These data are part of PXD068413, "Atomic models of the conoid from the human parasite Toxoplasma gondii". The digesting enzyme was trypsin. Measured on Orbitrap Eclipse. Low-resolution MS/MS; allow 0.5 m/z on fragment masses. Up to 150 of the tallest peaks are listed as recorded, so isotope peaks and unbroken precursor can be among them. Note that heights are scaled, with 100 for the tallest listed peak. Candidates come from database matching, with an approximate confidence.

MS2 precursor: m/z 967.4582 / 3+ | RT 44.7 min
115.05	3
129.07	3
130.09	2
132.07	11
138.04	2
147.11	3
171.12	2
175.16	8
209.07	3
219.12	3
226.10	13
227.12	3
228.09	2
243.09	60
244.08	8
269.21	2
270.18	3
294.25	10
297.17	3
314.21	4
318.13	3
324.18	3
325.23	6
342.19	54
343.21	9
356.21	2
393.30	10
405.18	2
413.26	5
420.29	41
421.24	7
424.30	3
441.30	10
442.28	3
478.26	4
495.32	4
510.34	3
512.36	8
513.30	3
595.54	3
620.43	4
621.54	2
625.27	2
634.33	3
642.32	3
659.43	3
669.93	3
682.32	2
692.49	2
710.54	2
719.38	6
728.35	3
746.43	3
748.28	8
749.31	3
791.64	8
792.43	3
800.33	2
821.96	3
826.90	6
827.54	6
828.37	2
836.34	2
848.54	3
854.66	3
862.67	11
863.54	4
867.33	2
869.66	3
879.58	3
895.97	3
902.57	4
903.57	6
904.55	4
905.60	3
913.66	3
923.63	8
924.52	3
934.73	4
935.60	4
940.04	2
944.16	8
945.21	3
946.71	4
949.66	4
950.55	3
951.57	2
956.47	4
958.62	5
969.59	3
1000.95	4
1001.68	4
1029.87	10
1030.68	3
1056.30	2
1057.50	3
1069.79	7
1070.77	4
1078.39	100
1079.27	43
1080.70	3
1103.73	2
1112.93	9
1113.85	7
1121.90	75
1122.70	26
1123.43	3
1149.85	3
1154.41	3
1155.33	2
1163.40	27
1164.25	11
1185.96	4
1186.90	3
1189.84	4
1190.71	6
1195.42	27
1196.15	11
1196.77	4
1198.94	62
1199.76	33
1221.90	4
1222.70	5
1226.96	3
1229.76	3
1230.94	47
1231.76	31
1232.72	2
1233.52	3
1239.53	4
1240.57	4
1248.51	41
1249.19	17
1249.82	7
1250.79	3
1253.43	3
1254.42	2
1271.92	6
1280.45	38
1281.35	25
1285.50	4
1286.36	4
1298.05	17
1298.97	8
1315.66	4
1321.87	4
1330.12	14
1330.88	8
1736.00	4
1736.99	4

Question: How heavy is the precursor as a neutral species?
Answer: First m/z − 1.00728, then × 3: 2899.353 Da.

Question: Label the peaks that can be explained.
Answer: y1 175.16, b2-NH3 226.10, b2 243.09, a3 314.21, b3-H2O 324.18, b3 342.19, y4 420.29, y4 isotope 421.24, b4 441.30, b4 isotope 442.28, b5 512.36, b5 isotope 513.30, b6-NH3 642.32, b6 659.43, b7-H2O 728.35, b7 746.43, y23+++ or y15++ 748.28, y17++ 826.90, y18++ 862.67, y19++ 944.16, y20++ 1000.95, y21++ 1029.87, y22++ 1078.39, y23-NH3++ or y23-H2O++ 1112.93, y23++ 1121.90, y24++ 1195.42, y25++ 1230.94, b12 1248.51, y26++ 1280.45, y27++ 1330.12

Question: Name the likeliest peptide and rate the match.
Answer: NQVVAM(ox)SPGNYAASGVATSRPAGYDGSTR (0.99)

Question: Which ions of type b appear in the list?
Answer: b2, b3, b4, b5, b6, b7 and b12.